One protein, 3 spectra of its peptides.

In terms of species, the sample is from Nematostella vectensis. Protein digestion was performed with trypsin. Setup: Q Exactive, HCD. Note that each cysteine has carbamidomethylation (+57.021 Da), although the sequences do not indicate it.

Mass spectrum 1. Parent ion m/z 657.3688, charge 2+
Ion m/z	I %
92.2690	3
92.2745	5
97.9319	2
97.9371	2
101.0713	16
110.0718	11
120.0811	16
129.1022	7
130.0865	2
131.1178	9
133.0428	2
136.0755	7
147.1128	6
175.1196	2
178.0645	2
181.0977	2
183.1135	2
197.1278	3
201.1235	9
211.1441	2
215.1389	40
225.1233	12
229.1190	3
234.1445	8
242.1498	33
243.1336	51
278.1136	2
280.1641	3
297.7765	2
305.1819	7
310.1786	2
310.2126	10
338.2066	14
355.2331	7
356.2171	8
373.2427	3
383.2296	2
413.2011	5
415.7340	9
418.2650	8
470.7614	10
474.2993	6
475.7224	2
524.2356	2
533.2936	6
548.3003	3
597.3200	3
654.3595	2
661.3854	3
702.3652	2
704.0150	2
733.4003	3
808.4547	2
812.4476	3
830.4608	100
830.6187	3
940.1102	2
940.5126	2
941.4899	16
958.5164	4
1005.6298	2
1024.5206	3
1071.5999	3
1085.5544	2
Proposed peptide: ELLQPSIDLASK
Reliability: 0.99
What each peak is: 101.0713 (imm(Q)) | 129.1022 (y1-H2O) | 130.0865 (y1-NH3) | 147.1128 (y1) | 183.1135 (int SI-H2O) | 201.1235 (int SI) | 215.1389 (a2) | 225.1233 (b2-H2O) | 229.1190 (int ID) | 234.1445 (y2) | 242.1498 (int LQ) | 243.1336 (b2) | 305.1819 (y3) | 338.2066 (b3-H2O) | 355.2331 (int LLQ) | 356.2171 (b3) | 413.2011 (int PSID) | 415.7340 (y8²⁺) | 418.2650 (y4) | 470.7614 (y9-H2O²⁺) | 533.2936 (y5) | 597.3200 (int PSIDLA) | 812.4476 (y8-H2O) | 830.4608 (y8) | 940.5126 (y9-H2O) | 941.4899 (y9-NH3) | 958.5164 (y9) | 1071.5999 (y10)

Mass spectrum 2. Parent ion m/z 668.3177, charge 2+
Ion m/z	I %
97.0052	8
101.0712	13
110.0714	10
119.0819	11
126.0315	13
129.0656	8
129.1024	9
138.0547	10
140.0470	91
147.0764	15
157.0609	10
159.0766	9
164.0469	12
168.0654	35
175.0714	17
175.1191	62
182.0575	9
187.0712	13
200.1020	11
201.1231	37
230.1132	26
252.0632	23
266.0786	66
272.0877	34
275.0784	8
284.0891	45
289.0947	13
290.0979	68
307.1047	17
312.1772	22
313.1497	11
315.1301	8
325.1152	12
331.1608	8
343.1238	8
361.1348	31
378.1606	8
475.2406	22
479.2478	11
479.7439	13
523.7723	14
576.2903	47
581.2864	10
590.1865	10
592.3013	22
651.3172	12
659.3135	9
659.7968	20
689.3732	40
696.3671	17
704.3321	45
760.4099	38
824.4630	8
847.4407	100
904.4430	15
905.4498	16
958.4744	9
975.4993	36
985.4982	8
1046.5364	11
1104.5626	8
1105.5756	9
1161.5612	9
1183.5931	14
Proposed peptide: SSDAQSALTYHR
Reliability: 0.99
What each peak is: 101.0712 (imm(Q)) | 110.0714 (imm(H)) | 147.0764 (a2) | 157.0609 (b2-H2O) | 159.0766 (int SA) | 175.0714 (b2) | 175.1191 (y1) | 187.0712 (int DA) | 200.1020 (int AQ) | 272.0877 (b3-H2O) | 290.0979 (b3) | 312.1772 (y2) | 315.1301 (int DAQ) | 343.1238 (b4-H2O) | 361.1348 (b4) | 475.2406 (y3) | 479.2478 (y8-H2O²⁺) | 479.7439 (y8-NH3²⁺) | 523.7723 (y9²⁺) | 576.2903 (y4) | 581.2864 (y10²⁺) | 659.3135 (parent-H2O²⁺) | 689.3732 (y5) | 760.4099 (y6) | 847.4407 (y7) | 958.4744 (y8-NH3) | 975.4993 (y8) | 1046.5364 (y9) | 1161.5612 (y10)

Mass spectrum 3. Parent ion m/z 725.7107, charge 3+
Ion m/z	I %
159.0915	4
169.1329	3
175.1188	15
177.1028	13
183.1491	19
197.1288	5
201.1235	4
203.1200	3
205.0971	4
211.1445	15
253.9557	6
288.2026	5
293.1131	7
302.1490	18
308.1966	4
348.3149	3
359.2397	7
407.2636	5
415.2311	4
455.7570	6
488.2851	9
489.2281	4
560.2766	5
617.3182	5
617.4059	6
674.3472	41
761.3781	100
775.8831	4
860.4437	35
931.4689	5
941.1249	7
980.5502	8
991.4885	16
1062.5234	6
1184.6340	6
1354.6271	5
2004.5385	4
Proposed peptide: GFPLPLPVYEAMVSGEEALR
Reliability: 0.99
What each peak is: 169.1329 (int PV-CO) | 175.1188 (y1) | 177.1028 (a2) | 183.1491 (int PL-CO) | 197.1288 (int PV) | 205.0971 (b2) | 211.1445 (int PL) | 288.2026 (y2) | 293.1131 (int YE) | 302.1490 (b3) | 308.1966 (int PLP) | 359.2397 (y3) | 407.2636 (int PLPV) | 415.2311 (b4) | 488.2851 (y4) | 617.3182 (y5) | 617.4059 (int PLPLPV) | 674.3472 (y6) | 761.3781 (y7) | 775.8831 (y14²⁺) | 860.4437 (y8) | 991.4885 (y9) | 1062.5234 (y10) | 1184.6340 (b11) | 1354.6271 (y12)

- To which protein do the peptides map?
  Gamma-glutamyltransferase (NEMVEDRAFT_v1g112072, A7SBB1).

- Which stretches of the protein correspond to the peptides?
  ELLQPSIDLASK (113-124), GFPLPLPVYEAMVSGEEALR (125-144), SSDAQSALTYHR (260-271).

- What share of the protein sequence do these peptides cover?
  44 of 539 residues; coverage 8%.